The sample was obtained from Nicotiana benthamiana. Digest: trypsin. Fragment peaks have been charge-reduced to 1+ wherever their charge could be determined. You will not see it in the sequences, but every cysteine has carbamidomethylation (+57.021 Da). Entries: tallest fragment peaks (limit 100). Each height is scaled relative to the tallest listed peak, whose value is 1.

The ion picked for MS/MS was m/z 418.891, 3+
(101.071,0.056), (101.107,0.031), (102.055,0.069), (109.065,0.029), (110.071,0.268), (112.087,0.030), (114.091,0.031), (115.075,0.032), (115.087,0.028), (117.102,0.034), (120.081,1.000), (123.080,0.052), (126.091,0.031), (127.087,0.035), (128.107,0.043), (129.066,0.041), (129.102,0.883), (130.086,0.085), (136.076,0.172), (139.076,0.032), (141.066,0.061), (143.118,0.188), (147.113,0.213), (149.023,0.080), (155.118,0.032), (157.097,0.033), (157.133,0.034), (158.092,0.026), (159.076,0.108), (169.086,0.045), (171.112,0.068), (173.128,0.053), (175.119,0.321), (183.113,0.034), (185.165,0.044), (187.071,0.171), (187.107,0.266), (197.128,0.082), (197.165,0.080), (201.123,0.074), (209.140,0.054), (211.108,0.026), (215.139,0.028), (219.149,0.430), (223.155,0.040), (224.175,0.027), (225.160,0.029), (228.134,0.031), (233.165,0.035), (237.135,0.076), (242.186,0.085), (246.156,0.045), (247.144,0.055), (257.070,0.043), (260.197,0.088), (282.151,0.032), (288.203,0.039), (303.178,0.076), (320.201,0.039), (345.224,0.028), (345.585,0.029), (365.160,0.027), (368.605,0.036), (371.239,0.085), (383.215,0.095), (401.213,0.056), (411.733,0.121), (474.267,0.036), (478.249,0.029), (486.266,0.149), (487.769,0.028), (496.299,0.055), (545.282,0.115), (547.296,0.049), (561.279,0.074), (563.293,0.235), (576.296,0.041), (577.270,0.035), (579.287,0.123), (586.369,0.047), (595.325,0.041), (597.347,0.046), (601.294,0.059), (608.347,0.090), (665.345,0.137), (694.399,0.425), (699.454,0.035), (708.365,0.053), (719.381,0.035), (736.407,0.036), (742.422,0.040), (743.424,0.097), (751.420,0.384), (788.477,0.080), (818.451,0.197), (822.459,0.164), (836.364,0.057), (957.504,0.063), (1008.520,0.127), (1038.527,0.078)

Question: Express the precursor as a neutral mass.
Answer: It comes to 1253.651 Da, via (m/z − 1.00728) × 3.

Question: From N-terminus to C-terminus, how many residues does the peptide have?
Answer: It has 12 residues.

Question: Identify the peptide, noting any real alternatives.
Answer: FVGEAGPTLHAR, 99%

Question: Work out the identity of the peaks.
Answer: 120.081 immonium F, 219.149 a2, 694.399 y6, 751.420 y7, 175.119 y1, 110.071 immonium H, 822.459 y8, 1008.520 y10, 411.733 y8^2, 383.215 y3, 102.055 immonium E, 247.144 b2, 496.299 y4, 597.347 y5, 246.156 y2, 112.087 immonium R-NH3, 158.092 y1-NH3

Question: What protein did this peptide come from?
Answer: Divinyl ether synthase CYP74D3 (DES1, Q8W2N5, Nicotiana tabacum), residues 298 to 309; it is shared, with other genes numbering 1.

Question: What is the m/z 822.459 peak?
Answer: Ion y8 is the peak at m/z 822.459: the last 8 residues (AGPTLHAR), charge 1+.

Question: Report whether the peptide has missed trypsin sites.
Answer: Zero.